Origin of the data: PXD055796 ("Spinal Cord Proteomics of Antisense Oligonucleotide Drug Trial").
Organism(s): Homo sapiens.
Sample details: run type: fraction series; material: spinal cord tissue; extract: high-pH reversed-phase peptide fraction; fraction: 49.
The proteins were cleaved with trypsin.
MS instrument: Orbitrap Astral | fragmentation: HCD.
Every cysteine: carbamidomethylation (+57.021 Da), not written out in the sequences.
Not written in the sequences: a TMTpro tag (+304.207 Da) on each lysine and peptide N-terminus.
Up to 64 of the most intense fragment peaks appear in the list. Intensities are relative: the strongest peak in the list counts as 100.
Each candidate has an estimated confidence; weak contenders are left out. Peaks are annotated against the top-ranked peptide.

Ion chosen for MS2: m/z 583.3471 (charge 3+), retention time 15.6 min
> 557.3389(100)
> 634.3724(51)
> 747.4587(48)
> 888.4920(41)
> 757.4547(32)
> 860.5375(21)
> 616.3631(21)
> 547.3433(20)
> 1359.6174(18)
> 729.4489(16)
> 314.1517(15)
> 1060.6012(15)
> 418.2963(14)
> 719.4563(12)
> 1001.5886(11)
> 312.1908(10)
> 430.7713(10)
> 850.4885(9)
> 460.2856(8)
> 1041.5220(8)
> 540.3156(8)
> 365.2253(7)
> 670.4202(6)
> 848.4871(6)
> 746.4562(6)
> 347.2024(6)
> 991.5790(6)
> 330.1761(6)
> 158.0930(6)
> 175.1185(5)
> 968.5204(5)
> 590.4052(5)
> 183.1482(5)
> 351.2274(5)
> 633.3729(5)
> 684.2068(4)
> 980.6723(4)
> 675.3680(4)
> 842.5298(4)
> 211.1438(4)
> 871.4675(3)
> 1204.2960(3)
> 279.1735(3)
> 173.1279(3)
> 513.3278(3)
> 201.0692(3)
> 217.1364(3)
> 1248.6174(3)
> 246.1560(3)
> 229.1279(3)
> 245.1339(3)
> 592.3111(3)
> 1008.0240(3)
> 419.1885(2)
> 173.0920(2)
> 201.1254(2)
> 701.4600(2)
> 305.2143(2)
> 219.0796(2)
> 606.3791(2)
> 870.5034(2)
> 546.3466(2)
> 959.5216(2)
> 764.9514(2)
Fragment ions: 175.1185 y1 +R; 246.1560 y2 +A; 347.2024 y3 +T; 460.2856 y4 +L; 557.3389 y5 +P; 279.1735 y5 2+; 670.4202 y6 +L; 757.4547 y7 +S; 888.4920 y8 +M; 1001.5886 y9 +L; 418.2963 b1 +I; 547.3433 b2 +E; 634.3724 b3 +S; 747.4587 b4 +I; 860.5375 b5 +L; 991.5790 b6 +M; 158.0930 y1-NH3; 229.1279 y2-NH3; 330.1761 y3-NH3; 540.3156 y5-NH3; 871.4675 y8-NH3; 616.3631 b3-H2O; 729.4489 b4-H2O; 842.5298 b5-H2O; 1060.6012 b7-H2O; 606.3791 a3; 719.4563 a4; 173.0920 int(TA); 183.1482 int(LP-CO); 201.0692 int(MS-H2O); 211.1438 int(LP); 219.0796 int(MS); 312.1908 int(PLT); 305.2143 cleaved tag
Putative IDs: {"IESILMSLPLTAR": "very high"}
Modifications: only the fixed ones; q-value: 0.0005; Protein's organism: Homo sapiens; Measured neutral mass: 1747.019 Da